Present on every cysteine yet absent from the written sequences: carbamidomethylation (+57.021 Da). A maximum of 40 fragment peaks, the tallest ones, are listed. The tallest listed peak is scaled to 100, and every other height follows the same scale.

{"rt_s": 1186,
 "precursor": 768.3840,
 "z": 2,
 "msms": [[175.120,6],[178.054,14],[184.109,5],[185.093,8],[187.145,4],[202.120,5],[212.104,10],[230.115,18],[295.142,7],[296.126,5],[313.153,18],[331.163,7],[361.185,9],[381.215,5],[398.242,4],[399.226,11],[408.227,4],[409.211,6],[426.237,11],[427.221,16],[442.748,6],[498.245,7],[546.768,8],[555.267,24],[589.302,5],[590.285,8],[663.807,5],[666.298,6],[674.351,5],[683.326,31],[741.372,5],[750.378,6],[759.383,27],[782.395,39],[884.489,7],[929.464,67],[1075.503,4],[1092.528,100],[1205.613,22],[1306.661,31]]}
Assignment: QTTIYFVQGHGER
Match confidence: high
PTMs: none
Chemical formula: C68H102N20O21
Precursor mass error: +0.4 ppm
Intensity explained: 82%
Precursor neutral mass: 1534.753 Da
Order not fixed by the main ion series: Q1-T2, G11-E12
Annotation: 175.12 = y1, 202.12 = a2, 212.10 = b2-H2O, 230.12 = b2, 313.15 = b3-H2O, 331.16 = b3, 361.19 = y3, 426.24 = b4-H2O, 427.22 = b4-NH3, 498.25 = y4, 546.77 = y9++, 555.27 = y5, 589.30 = b5-H2O, 590.29 = b5-NH3, 666.30 = y6-NH3, 683.33 = y6, 759.38 = precursor-H2O++, 782.40 = y7, 929.46 = y8, 1075.50 = y9-NH3, 1092.53 = y9, 1205.61 = y10, 1306.66 = y11

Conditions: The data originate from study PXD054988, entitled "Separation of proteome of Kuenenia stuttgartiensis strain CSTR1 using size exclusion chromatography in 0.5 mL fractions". In terms of species, the sample is from Candidatus Kuenenia stuttgartensis. Sample details: run type: fraction series; strain: CSTR1; material: cell extract; extract: size exclusion fraction F4 (0.5 mL); fraction: F4. The digesting enzyme was trypsin. The mass spectrometer used was Orbitrap Fusion, with HCD as the fragmentation method.